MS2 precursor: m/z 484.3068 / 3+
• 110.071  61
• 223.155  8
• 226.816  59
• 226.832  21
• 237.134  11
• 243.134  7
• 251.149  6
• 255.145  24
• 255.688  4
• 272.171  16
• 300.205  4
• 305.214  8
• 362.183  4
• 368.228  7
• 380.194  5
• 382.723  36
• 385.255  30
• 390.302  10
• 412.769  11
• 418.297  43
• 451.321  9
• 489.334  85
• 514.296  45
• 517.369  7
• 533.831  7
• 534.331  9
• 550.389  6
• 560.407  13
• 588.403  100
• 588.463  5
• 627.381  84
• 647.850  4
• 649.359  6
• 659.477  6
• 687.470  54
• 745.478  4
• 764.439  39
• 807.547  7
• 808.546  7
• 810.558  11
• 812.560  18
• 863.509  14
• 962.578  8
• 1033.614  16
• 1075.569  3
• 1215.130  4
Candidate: [+304.2071]-LAVVHLELPR, 0.50; else [+304.2071]-LAVVHLEIPR, 0.50
I/L variants: identical fragment masses.
Measured neutral mass: 1449.899 Da
Ion assignments, assuming the first: 588.403 (b3), 489.334 (b2), 627.381 (y5), 110.071 (immonium H), 687.470 (b4), 514.296 (y4), 418.297 (b1), 764.439 (y6), 382.723 (y6++), 385.255 (y3), 255.145 (y2-NH3), 1033.614 (y9), 272.171 (y2), 863.509 (y7), 560.407 (a3), 412.769 (b5++), 237.134 (int. VH), 390.302 (a1), 534.331 (b7++ 13C), 305.214 (intact tag), 962.578 (y8), 223.155 (int. HL-CO), 243.134 (int. LE), 533.831 (b7++), 368.228 (y3-NH3), 659.477 (a4), 251.149 (int. HL), 380.194 (int. HLE), 362.183 (int. HLE-H2O)

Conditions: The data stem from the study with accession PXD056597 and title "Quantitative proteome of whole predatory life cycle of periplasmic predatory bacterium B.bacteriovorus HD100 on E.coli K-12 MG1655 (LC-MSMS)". Organism(s): Bdellovibrio bacteriovorus HD100. Recorded for this sample: strain: HD100 and K-12 MG1655; material: cell pellet; genotype: wild type; medium: Ca/HEPES buffer. Proteolysis: trypsin. The data come from Orbitrap Fusion Lumos.